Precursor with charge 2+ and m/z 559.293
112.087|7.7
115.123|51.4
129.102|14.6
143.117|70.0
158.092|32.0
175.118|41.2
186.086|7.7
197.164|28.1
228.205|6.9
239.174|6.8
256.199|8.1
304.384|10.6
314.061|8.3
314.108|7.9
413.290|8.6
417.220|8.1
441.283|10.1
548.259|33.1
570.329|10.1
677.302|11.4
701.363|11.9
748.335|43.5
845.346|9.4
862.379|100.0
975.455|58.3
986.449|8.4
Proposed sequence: K[Methyl]LNAEMANGR
Chance of being right: 90%
Lower-ranked matches: none
Theoretical neutral mass: 1116.5710 Da; Explained intensity: 75%
Explained peaks:
112.087|7.7 Imm-R-NH3
115.123|51.4 a1
129.102|14.6 ?
143.117|70.0 ?
158.092|32.0 y1-NH3
175.118|41.2 y1
186.086|7.7 internal-NA
197.164|28.1 ?
228.205|6.9 a2
239.174|6.8 b2-NH3
256.199|8.1 b2
304.384|10.6 ?
314.061|8.3 ?
314.108|7.9 ?
413.290|8.6 ?
417.220|8.1 y4
441.283|10.1 b4
548.259|33.1 y5
570.329|10.1 b5
677.302|11.4 y6
701.363|11.9 b6
748.335|43.5 y7
845.346|9.4 y8-NH3
862.379|100.0 y8
975.455|58.3 y9
986.449|8.4 ?

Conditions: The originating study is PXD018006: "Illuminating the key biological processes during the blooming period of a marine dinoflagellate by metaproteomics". The sample was sourced from Prorocentrum donghaiense. Trypsin digestion, Strata-X C18 desalting, high-pH reversed-phase fractionation into 10 fractions, each analysed twice by nano-LC-MS/MS on a Q Exactive HF, data-dependent top-30 acquisition, label-free. Recorded for this sample: material: cells (field phytoplankton); setting: coastal sea, dinoflagellate bloom area; extract: tryptic peptides, high-pH reversed-phase fraction. Digestion enzyme: trypsin. Run on Q Exactive HF, fragmented with HCD.